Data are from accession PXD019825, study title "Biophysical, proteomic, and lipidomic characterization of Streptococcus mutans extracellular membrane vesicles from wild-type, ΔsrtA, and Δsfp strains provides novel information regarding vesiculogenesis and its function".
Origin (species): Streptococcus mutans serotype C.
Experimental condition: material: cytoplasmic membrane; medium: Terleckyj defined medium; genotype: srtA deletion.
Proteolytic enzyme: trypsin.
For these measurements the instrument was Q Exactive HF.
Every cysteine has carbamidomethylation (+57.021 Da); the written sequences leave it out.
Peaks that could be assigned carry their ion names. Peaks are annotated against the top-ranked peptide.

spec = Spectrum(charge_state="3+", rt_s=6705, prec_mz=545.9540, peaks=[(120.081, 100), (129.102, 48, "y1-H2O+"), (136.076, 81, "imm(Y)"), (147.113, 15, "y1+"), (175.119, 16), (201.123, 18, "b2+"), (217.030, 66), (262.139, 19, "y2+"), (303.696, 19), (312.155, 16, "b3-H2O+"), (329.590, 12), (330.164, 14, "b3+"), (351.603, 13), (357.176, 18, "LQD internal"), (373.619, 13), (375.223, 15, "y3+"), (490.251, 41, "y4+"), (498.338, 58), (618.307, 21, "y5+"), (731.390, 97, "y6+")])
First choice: LSEIADYLLQDIDK
Confidence in the match: very strong
Monoisotopic mass: 1634.8403 Da; Matched intensity: 58%; Bond coverage: 8 of 13; Taxon: Streptococcus mutans